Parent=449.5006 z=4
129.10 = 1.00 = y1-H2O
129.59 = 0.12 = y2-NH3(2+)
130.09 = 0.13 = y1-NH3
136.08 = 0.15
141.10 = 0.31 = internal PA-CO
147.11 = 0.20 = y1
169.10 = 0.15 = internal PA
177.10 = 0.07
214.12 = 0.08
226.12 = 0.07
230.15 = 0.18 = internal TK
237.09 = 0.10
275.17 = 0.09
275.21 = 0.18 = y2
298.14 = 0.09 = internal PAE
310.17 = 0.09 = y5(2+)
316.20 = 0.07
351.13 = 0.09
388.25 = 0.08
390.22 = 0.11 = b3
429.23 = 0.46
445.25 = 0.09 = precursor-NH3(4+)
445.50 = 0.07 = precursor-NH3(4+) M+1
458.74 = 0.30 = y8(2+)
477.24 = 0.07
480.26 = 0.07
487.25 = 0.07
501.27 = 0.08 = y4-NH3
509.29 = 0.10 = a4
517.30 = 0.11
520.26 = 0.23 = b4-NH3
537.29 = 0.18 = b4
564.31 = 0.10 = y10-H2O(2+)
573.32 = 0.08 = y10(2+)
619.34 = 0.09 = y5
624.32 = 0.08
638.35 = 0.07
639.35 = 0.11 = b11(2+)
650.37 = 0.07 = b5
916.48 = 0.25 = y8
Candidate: (cam)-KFGFITKPAETQDKK
Chance of being right: 50%
Lower-ranked matches: K(cam)FGFITKPAETQDKK (prob. 20%)
Too few site-determining ions to place the modification firmly.
Measured neutral mass: 1793.973 Da

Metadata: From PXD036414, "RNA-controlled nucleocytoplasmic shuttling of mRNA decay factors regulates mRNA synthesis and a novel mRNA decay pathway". The sample analysed here came from Saccharomyces cerevisiae. Conditions of this sample: treatment: anti-FLAG pull-down (bait Xrn1-FLAG); extract: SDS-PAGE in-gel tryptic digest. Cleavage enzyme: trypsin. Instrument used: Q Exactive. Fragmentation used: HCD.